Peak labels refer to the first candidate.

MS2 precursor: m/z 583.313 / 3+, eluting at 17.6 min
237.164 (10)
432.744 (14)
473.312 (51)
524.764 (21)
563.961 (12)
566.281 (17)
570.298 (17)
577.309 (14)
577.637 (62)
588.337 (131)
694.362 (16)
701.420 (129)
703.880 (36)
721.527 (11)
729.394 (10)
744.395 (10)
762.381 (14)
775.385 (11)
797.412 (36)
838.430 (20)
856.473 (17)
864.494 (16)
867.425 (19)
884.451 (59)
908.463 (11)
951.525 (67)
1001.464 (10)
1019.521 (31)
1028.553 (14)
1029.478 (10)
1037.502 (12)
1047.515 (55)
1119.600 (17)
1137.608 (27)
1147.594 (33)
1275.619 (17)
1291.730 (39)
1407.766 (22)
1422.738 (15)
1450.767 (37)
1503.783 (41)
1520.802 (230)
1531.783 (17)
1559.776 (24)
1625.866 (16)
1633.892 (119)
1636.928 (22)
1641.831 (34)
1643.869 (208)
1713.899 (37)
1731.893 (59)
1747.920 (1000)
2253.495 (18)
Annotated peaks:
1747.920 → parent+
1520.802 → y13+
588.337 → y5+
701.420 → y6+
1633.892 → y14+
951.525 → y8+
577.637 → parent-NH3+++
884.451 → b8+
1047.515 → b9+
473.312 → y4+
1503.783 → y13-NH3+
1291.730 → y11+
797.412 → b7+
703.880 → y12++
1641.831 → b14-NH3+
1019.521 → a9+
867.425 → b8-NH3+
1275.619 → b11+
864.494 → y7+
432.744 → y7++
577.309 → parent-H2O+++
1029.478 → b9-H2O+
237.164 → y4++
Likeliest peptide: NLNDRLASYLDKVRA (0.99)
Chemical formula: C75H126N24O24 | Explained intensity: 74% | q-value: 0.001

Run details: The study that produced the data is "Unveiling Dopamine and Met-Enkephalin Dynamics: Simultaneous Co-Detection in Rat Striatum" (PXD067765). Origin (species): Rattus norvegicus. Sample conditions: material: striatal slice releasate; extract: C18 microbead capture. Protease treatment was omitted before the peptides were measured. What were the spectra measured on? timsTOF Pro 2.